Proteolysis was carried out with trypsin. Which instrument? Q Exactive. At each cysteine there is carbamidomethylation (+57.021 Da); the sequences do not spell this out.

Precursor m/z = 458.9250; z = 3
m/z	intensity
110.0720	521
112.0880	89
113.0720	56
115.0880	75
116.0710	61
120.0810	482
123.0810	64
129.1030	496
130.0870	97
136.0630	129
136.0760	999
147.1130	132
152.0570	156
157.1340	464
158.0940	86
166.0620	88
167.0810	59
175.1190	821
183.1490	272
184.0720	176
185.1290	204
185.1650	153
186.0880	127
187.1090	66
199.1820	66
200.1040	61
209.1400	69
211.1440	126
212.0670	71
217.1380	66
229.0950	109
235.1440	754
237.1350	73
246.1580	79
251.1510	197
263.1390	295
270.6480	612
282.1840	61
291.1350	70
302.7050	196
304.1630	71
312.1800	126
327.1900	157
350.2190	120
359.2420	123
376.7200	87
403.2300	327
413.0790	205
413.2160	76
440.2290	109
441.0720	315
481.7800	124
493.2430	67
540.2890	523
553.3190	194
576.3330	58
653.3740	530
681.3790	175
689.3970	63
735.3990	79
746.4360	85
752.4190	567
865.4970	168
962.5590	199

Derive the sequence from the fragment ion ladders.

The precursor sits at m/z 458.9250 with charge 3+, so the neutral mass is 1373.753 Da.

y series, read from the C-terminus, starting from water plus a proton (19.018):
y1 175.1190: +156.1012 = R
y2 312.1800: +137.0610 = H
y3 440.2290: +128.0490 = Q
y4 553.3190: +113.0900 = L/I
y5 681.3790: +128.0600 = Q
y6 752.4190: +71.0400 = A
y7 865.4970: +113.0780 = L/I
y8 962.5590: +97.0620 = P
Step from the last y ion to MH+: 412.20 = an unassigned stretch

b series (read from the N-terminus; start 1.007, a proton):
b2 185.1290: +184.1217 = perhaps A + L/I (order unknown)
b4 413.2160: +228.0870 = perhaps M + P, or N + N (order unknown)

What the steps support is [184.1217][228.0870]PLAQLQHR; they leave the rest open. Leu and Ile weigh the same, so both are written L.

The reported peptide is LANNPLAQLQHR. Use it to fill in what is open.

The gap of 184.1217 is LA, calculated 184.121.
The gap of 228.0870 is NN, calculated 228.086.
Calculated mass 1373.753 Da; observed 1373.753 Da.

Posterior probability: 0.99
Explained peaks: 175.1190 (y1 +R) | 312.1800 (y2 +H) | 440.2290 (y3 +Q) | 553.3190 (y4 +L) | 681.3790 (y5 +Q) | 752.4190 (y6 +A) | 865.4970 (y7 +L) | 962.5590 (y8 +P) | 481.7800 (y8(2+)) | 185.1290 (b2 +LA) | 413.2160 (b4 +NN) | 158.0940 (y1-NH3) | 735.3990 (y6-NH3) | 493.2430 (b5-NH3) | 157.1340 (a2) | 282.1840 (internal PLA) | 110.0720 (Imm-H) | 112.0880 (Imm-R-NH3)